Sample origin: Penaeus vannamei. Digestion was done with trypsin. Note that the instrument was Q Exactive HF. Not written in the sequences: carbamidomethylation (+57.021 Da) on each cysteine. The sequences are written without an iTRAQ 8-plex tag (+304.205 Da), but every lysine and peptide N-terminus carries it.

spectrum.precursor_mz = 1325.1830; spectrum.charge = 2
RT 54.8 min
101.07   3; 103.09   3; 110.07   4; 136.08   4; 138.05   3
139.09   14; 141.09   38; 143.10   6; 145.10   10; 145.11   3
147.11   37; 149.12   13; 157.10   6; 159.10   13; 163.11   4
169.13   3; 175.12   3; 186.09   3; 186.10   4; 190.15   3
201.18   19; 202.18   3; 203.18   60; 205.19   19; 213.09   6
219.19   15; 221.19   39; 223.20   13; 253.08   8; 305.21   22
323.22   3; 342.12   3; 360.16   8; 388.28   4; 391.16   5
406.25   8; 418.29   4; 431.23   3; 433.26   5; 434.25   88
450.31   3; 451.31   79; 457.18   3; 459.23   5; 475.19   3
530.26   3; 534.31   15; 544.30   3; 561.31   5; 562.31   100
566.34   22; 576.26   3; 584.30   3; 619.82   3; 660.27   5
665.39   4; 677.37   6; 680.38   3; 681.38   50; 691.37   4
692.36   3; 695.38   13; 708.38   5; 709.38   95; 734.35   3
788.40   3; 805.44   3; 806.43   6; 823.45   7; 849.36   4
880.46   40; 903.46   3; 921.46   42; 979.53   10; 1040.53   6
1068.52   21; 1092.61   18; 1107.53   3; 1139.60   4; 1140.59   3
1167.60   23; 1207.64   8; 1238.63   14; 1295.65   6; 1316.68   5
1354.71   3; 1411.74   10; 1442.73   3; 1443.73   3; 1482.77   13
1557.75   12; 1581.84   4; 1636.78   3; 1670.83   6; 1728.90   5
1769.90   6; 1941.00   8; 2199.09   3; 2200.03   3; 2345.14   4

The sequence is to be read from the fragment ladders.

With m/z 1325.1830 and charge 2+, the precursor has a neutral mass of 2648.351 Da.

Stepping through the y ions from the C-terminus, beginning from water plus a proton (19.018):
y1 451.31: +432.29 = K(+304.21)
y2 566.34: +115.03 = D
y3 695.38: +129.04 = E
y4 823.45: +128.07 = Q
y5 880.46: +57.01 = G
y6 979.53: +99.07 = V
y7 1092.61: +113.08 = L/I
y8 1207.64: +115.03 = D
y9 1354.71: +147.07 = F
y10 1411.74: +57.03 = G
y11 1482.77: +71.03 = A
y12 1581.84: +99.07 = V
y13 1728.90: +147.06 = F
y 1941.00: +212.10 = a gap that this step does not resolve
Remainder from the last y ion to MH+: 708.36 = a gap that this step does not resolve

b series | from N-terminus | start H+ (1.007):
b1 434.25: +433.24 = E with the terminal +304.21
b2 562.31: +128.06 = Q
b3 709.38: +147.07 = F
b4 806.43: +97.05 = P
b5 921.46: +115.03 = D
b6 1068.52: +147.06 = F
b7 1167.60: +99.08 = V
b8 1238.63: +71.03 = A
b9 1295.65: +57.02 = G
b10 1442.73: +147.08 = F
b11 1557.75: +115.02 = D
b12 1670.83: +113.08 = L/I
b13 1769.90: +99.07 = V

Result: EQFPDFVAGFDLVGQEDK, 2648.358 Da (calculated). The mass differences alone cannot distinguish L from I.

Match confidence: 99%
Annotation: imm Q at 101.07; internal VG at 157.10; internal GQ at 186.09; internal PD at 213.09; internal FPD at 360.16; internal AGFD at 391.16; a1 at 406.25; b1 at 434.25; y1 at 451.31; a2 at 534.31; b2-H2O at 544.30; b2 at 562.31; y2 at 566.34; y3-H2O at 677.37; a3 at 681.38; b3-H2O at 691.37; b3-NH3 at 692.36; y3 at 695.38; b3 at 709.38; y4-H2O at 805.44; b4 at 806.43; y4 at 823.45; y5 at 880.46; b5-H2O at 903.46; b5 at 921.46; y6 at 979.53; a6 at 1040.53; b6 at 1068.52; y7 at 1092.61; a7 at 1139.60; b7 at 1167.60; y8 at 1207.64; b8 at 1238.63; b9 at 1295.65; p-NH3++ at 1316.68; y9 at 1354.71; y10 at 1411.74; b10 at 1442.73; b10 13C at 1443.73; y11 at 1482.77; b11 at 1557.75; y12 at 1581.84; b12 at 1670.83; y13 at 1728.90; b13 at 1769.90; y15 at 1941.00